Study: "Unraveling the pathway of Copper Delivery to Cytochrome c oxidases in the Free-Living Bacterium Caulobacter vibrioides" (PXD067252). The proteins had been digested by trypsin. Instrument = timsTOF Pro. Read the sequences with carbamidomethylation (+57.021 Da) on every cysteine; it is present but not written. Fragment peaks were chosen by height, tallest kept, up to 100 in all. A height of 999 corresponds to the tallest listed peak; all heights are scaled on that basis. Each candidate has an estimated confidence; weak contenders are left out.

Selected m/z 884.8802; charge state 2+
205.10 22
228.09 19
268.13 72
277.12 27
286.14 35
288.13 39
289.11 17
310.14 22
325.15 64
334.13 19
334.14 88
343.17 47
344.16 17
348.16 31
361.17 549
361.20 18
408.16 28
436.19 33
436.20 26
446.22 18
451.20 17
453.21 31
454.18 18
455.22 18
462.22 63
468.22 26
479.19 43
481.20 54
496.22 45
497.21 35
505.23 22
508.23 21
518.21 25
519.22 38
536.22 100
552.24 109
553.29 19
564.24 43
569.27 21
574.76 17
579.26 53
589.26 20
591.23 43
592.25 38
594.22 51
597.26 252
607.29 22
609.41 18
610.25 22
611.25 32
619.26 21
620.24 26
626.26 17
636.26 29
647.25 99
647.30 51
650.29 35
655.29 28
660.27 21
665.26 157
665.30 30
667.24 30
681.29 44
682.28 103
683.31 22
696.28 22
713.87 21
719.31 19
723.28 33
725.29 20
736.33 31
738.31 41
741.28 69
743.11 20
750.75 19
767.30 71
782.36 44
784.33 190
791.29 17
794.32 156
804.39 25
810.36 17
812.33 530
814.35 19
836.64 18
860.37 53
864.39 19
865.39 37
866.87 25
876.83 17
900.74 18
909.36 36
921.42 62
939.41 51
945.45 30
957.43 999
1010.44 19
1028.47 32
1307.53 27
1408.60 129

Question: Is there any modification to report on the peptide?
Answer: Modifications to report: none.

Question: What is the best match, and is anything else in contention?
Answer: FEGFEMAPPDWTPSTG
ID confidence: secure, 99%

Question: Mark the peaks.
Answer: 361.17 (y4); 462.22 (y5); 860.37 (y8); 957.43 (y9); 1028.47 (y10); 277.12 (b2); 334.14 (b3); 481.20 (b4); 610.25 (b5); 741.28 (b6); 812.33 (b7); 909.36 (b8); 1307.53 (b11); 1408.60 (b12); 343.17 (y4-H2O); 939.41 (y9-H2O); 1010.44 (y10-H2O); 592.25 (b5-H2O); 723.28 (b6-H2O); 794.32 (b7-H2O); 453.21 (a4); 784.33 (a7); 268.13 (internal TPS-H2O); 286.14 (internal TPS); 288.13 (internal WT); 310.14 (internal PPD); 408.16 (internal FEM); 479.19 (internal FEMA); 496.22 (internal PPDW); 597.26 (internal PPDWT)

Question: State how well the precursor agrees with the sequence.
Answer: Theoretical m/z = 884.8798, thus error = +0.5 ppm.